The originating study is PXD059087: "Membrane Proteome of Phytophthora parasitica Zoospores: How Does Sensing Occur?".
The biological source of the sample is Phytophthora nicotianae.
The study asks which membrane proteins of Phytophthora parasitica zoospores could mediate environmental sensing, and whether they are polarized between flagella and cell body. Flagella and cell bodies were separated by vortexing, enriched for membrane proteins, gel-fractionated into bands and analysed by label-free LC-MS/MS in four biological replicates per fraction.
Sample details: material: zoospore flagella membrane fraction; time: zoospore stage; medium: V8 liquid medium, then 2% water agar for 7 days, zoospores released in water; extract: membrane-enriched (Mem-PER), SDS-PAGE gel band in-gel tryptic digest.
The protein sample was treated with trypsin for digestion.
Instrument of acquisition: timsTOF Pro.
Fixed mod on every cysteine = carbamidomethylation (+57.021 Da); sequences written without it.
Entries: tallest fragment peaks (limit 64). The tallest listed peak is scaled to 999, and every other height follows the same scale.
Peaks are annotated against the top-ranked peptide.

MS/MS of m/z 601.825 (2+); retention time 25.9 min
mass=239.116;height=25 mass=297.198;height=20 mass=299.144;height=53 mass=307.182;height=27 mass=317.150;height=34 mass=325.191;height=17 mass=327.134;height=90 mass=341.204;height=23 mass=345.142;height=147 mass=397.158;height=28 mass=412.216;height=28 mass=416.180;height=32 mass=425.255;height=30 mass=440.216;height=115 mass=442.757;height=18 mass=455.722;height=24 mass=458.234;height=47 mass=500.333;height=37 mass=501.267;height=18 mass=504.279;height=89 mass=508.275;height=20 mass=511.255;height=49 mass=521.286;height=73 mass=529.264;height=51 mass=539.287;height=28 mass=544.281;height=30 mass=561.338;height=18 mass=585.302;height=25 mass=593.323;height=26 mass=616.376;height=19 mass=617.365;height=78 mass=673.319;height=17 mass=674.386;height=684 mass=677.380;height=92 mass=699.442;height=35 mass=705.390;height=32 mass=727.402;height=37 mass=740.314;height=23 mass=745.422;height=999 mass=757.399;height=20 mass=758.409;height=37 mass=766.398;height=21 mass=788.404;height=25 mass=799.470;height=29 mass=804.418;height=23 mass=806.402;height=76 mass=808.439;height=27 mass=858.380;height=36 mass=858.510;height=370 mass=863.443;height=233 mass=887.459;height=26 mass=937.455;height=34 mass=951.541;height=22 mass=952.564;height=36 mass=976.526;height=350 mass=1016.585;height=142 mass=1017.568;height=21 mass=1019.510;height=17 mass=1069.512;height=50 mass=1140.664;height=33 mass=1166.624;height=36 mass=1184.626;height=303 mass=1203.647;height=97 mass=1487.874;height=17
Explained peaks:
504.28 y4
617.37 y5
674.39 y6
745.42 y7
858.51 y8
1016.59 y10
345.14 b4
529.26 b6
327.13 b4-H2O
440.22 b5-H2O
511.26 b6-H2O
501.27 a6
Best hit: DAGTIAGLTVQ[Deamidated]R (0.95)
PTMs: deamidation on Q11
Chemical formula: C50H87N15O19
Theoretical neutral mass: 1201.6303 Da
Explained intensity: 53%
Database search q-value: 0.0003
Order not fixed by the main ion series: D1-A2, G3-T4, T9-R12